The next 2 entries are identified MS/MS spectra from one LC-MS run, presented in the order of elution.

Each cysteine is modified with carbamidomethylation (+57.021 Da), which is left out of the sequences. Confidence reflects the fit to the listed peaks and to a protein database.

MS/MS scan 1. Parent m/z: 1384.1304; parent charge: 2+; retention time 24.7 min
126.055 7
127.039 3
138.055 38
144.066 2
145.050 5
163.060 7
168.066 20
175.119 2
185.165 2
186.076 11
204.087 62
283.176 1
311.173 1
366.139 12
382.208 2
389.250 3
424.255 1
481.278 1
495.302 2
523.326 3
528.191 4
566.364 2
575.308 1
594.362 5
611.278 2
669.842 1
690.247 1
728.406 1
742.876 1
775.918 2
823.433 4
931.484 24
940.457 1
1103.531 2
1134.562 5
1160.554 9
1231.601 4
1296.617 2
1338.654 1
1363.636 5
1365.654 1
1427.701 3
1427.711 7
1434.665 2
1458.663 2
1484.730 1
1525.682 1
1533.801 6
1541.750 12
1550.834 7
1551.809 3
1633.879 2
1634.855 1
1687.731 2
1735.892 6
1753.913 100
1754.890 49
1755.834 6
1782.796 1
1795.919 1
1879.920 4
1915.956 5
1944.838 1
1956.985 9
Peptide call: LVGGPVAGGDPN(+1216.42)QTIR
Reliability: 90%
Mods: an N-glycan of composition HexNAc2Hex5 on N12; Organism: Homo sapiens
Matched peaks:
126.055 7 unassigned
127.039 3 unassigned
138.055 38 HexNAc fragment
144.066 2 HexNAc fragment
145.050 5 unassigned
163.060 7 unassigned
168.066 20 HexNAc-2H2O
175.119 2 y(1)
185.165 2 a(2)
186.076 11 HexNAc-H2O
204.087 62 HexNAc
283.176 1 unassigned
311.173 1 int. VGGP
366.139 12 HexHexNAc
382.208 2 int. PVAGG
389.250 3 y(3)
424.255 1 b(5)
481.278 1 unassigned
495.302 2 unassigned
523.326 3 b(6)
528.191 4 Hex2HexNAc
566.364 2 a(7)
575.308 1 unassigned
594.362 5 b(7)
611.278 2 unassigned
669.842 1 y(14)²⁺
690.247 1 unassigned
728.406 1 y(6)
742.876 1 unassigned
775.918 2 Y0²⁺
823.433 4 b(10)
931.484 24 unassigned
940.457 1 y(9)-NH3
1103.531 2 unassigned
1134.562 5 unassigned
1160.554 9 unassigned
1231.601 4 unassigned
1296.617 2 unassigned
1338.654 1 unassigned
1363.636 5 unassigned
1365.654 1 unassigned
1427.701 3 unassigned
1427.711 7 unassigned
1434.665 2 unassigned
1458.663 2 unassigned
1484.730 1 unassigned
1525.682 1 unassigned
1533.801 6 unassigned
1541.750 12 unassigned
1550.834 7 Y0
1551.809 3 unassigned
1633.879 2 unassigned
1634.855 1 unassigned
1687.731 2 unassigned
1735.892 6 unassigned
1753.913 100 Y1
1754.890 49 unassigned
1755.834 6 unassigned
1782.796 1 unassigned
1795.919 1 unassigned
1879.920 4 unassigned
1915.956 5 unassigned
1944.838 1 unassigned
1956.985 9 Y2

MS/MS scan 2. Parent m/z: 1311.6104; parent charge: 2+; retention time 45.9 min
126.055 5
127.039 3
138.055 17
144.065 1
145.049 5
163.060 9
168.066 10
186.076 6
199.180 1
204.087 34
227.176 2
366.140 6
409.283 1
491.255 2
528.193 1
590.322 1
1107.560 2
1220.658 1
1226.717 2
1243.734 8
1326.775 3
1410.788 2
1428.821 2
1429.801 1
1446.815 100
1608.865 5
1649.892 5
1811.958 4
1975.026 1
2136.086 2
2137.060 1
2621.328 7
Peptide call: LLLSIN(+1378.48)VTNTR
Reliability: 90%
Mods: an N-glycan of composition HexNAc2Hex6 on N6; Organism: Homo sapiens
Matched peaks:
126.055 5 unassigned
127.039 3 unassigned
138.055 17 HexNAc fragment
144.065 1 HexNAc fragment
145.049 5 unassigned
163.060 9 unassigned
168.066 10 HexNAc-2H2O
186.076 6 HexNAc-H2O
199.180 1 a(2)
204.087 34 HexNAc
227.176 2 b(2)
366.140 6 HexHexNAc
409.283 1 b(4)-H2O
491.255 2 y(4)
528.193 1 Hex2HexNAc
590.322 1 y(5)
1107.560 2 unassigned
1220.658 1 unassigned
1226.717 2 unassigned
1243.734 8 Y0
1326.775 3 unassigned
1410.788 2 unassigned
1428.821 2 unassigned
1429.801 1 unassigned
1446.815 100 Y1
1608.865 5 unassigned
1649.892 5 Y2
1811.958 4 Y3
1975.026 1 unassigned
2136.086 2 Y5
2137.060 1 unassigned
2621.328 7 unassigned

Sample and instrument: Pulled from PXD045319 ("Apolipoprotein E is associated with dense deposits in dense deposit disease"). The sample was prepared from Homo sapiens. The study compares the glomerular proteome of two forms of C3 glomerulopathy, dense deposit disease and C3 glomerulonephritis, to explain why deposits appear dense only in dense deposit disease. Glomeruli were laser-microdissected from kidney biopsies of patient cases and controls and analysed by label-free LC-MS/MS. Sample details: material: laser-microdissected glomeruli (FFPE kidney biopsy). Cleavage enzyme: trypsin.